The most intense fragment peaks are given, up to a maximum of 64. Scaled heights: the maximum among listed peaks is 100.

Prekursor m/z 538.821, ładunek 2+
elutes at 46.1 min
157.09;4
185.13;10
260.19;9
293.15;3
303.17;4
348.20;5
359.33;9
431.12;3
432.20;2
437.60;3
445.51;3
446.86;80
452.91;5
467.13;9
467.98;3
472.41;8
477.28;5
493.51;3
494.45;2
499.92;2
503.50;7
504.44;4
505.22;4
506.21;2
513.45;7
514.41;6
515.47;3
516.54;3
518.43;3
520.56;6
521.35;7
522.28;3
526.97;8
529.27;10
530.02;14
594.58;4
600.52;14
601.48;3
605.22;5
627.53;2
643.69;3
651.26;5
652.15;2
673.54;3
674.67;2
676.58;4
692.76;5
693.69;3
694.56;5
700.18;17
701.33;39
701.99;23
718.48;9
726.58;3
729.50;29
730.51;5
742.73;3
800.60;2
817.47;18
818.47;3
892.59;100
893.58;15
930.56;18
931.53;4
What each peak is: 260.19 y_2 +LK | 359.33 y_3 +V | 472.41 y_4 +I | 600.52 y_5 +Q | 729.50 y_6 +E | 892.59 y_7 +Y | 446.86 y_7 2+ | 185.13 b_2 +AL | 348.20 b_3 +Y | 477.28 b_4 +E | 718.48 b_6 +QI | 817.47 b_7 +V | 930.56 b_8 +L | 701.33 b_6-NH3 | 157.09 a_2 | 530.02 parent-H2O 2+ | 601.48 y_5 isotope | 730.51 y_6 isotope | 818.47 b_7 isotope | 893.58 y_7 isotope | 931.53 b_8 isotope
Ranking:
1. ALYEQIVLK	confident
Elemental formula: C51H85N11O14 | Theoretical neutral mass: 1075.6277 Da | Measured neutral mass: 1075.627 Da | Stretches of unproven order: A1-L2

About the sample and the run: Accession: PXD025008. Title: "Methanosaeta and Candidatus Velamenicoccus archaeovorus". Sample details: run type: fraction series; organism: Methanosaeta and Candidatus Velamenicoccus archaeovorus (enrichment culture); material: cells; medium: methanogenic medium with limonene as carbon source; fraction: gel slice 10. The protease here was trypsin. The spectra come from LTQ Orbitrap Velos, and fragmentation was by CID. MS2 resolution: low (0.5 m/z tolerance).